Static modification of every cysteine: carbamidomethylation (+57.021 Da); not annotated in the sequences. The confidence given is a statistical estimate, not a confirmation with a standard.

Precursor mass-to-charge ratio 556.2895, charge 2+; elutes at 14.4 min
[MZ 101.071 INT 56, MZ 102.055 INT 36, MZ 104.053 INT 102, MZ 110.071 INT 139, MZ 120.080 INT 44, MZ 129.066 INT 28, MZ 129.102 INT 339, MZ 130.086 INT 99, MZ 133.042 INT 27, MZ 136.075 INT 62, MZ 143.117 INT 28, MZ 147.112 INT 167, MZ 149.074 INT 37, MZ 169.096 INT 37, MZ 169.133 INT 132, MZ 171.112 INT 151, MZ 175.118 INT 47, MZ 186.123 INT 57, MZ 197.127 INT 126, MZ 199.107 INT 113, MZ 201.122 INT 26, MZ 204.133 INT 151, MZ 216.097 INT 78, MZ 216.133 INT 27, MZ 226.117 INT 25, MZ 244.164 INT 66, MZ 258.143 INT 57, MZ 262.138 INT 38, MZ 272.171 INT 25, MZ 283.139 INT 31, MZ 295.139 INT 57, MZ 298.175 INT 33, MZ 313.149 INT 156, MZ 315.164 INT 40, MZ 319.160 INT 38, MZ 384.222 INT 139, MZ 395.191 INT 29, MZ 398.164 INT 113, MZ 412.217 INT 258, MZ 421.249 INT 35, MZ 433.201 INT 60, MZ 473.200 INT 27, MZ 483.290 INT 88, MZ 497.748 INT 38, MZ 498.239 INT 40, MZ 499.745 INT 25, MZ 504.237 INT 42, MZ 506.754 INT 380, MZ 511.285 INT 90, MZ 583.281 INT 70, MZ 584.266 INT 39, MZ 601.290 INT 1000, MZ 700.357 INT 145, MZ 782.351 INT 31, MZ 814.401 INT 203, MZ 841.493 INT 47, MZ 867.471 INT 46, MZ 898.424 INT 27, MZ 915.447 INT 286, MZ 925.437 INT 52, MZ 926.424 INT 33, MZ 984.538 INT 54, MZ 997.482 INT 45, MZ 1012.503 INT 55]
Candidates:
1. VPTNVPANDGK (very high, 99%)
Mods: none
Chemical formula: C47H78N14O17
Calculated monoisotopic mass: 1110.5669 Da
Mass error: -2.2 ppm
Explained intensity: 80%
Protein match: Sushi, von Willebrand factor type A, EGF and pentraxin domain-containing protein 1-like (LOC116291852, A0A6P8HQJ9)
Observed mass: 1110.564 Da
Peak assignments:
[MZ 101.071 INT 56 [?], MZ 102.055 INT 36 [?], MZ 104.053 INT 102 [?], MZ 110.071 INT 139 [?], MZ 120.080 INT 44 [?], MZ 129.066 INT 28 [?], MZ 129.102 INT 339 [y1-H2O], MZ 130.086 INT 99 [y1-NH3], MZ 133.042 INT 27 [?], MZ 136.075 INT 62 [?], MZ 143.117 INT 28 [?], MZ 147.112 INT 167 [y1], MZ 149.074 INT 37 [?], MZ 169.096 INT 37 [int. PA], MZ 169.133 INT 132 [a2], MZ 171.112 INT 151 [int. PT-CO], MZ 175.118 INT 47 [?], MZ 186.123 INT 57 [y2-H2O], MZ 197.127 INT 126 [b2], MZ 199.107 INT 113 [int. PT], MZ 201.122 INT 26 [?], MZ 204.133 INT 151 [y2], MZ 216.097 INT 78 [int. TN], MZ 216.133 INT 27 [?], MZ 226.117 INT 25 [?], MZ 244.164 INT 66 [?], MZ 258.143 INT 57 [?], MZ 262.138 INT 38 [?], MZ 272.171 INT 25 [?], MZ 283.139 INT 31 [int. PAN], MZ 295.139 INT 57 [int. PTN-H2O], MZ 298.175 INT 33 [b3], MZ 313.149 INT 156 [int. PTN], MZ 315.164 INT 40 [int. TNV], MZ 319.160 INT 38 [y3], MZ 384.222 INT 139 [a4], MZ 395.191 INT 29 [b4-NH3], MZ 398.164 INT 113 [int. PAND], MZ 412.217 INT 258 [b4], MZ 421.249 INT 35 [?], MZ 433.201 INT 60 [y4], MZ 473.200 INT 27 [?], MZ 483.290 INT 88 [a5], MZ 497.748 INT 38 [y10-H2O++], MZ 498.239 INT 40 [y10-NH3++], MZ 499.745 INT 25 [?], MZ 504.237 INT 42 [y5], MZ 506.754 INT 380 [y10++], MZ 511.285 INT 90 [b5], MZ 583.281 INT 70 [y6-H2O], MZ 584.266 INT 39 [y6-NH3], MZ 601.290 INT 1000 [y6], MZ 700.357 INT 145 [y7], MZ 782.351 INT 31 [?], MZ 814.401 INT 203 [y8], MZ 841.493 INT 47 [?], MZ 867.471 INT 46 [?], MZ 898.424 INT 27 [y9-NH3], MZ 915.447 INT 286 [y9], MZ 925.437 INT 52 [?], MZ 926.424 INT 33 [?], MZ 984.538 INT 54 [?], MZ 997.482 INT 45 [?], MZ 1012.503 INT 55 [y10]]

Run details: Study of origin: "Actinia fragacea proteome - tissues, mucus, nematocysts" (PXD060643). Sampled organism(s): Actinia fragacea. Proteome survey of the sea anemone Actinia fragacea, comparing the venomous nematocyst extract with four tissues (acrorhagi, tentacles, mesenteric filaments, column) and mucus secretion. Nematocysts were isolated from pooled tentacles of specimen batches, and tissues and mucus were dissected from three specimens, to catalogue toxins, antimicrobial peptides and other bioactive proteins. Conditions of this sample: extract: SDT buffer protein extract, trypsin digest. Digestion enzyme: trypsin. Mass spectrometer Q Exactive HF, fragmentation HCD.